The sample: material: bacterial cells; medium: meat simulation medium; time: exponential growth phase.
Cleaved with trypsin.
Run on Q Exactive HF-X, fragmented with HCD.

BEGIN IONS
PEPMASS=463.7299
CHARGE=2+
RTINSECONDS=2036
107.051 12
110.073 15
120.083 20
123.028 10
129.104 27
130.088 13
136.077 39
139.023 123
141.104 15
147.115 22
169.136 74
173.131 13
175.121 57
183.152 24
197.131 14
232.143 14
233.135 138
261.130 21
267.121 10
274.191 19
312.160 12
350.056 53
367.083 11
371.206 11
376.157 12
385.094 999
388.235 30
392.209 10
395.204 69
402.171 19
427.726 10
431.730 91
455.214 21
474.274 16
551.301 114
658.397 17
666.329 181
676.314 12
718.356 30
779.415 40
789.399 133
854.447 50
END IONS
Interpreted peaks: y1 = 175.121 | y2 = 274.191 | y3 = 388.235 | y4 = 551.301 | y5 = 666.329 | y6 = 779.415 | b2 = 261.130 | b3 = 376.157 | y3-NH3 = 371.206 | b2-CH4SO = 197.131 | b3-CH4SO = 312.160 | a2 = 233.135 | parent-CH4SO++ = 431.730 | parent-NH3++ = 455.214 | immonium Y = 136.077
Likeliest peptide: M(+15.99)LDYNVR [99%]
Mods: oxidation on M1
Chemical formula: C39H63N11O13S
Theoretical neutral mass: 925.4328 Da
Error: +13.5 ppm
Explained intensity: 31%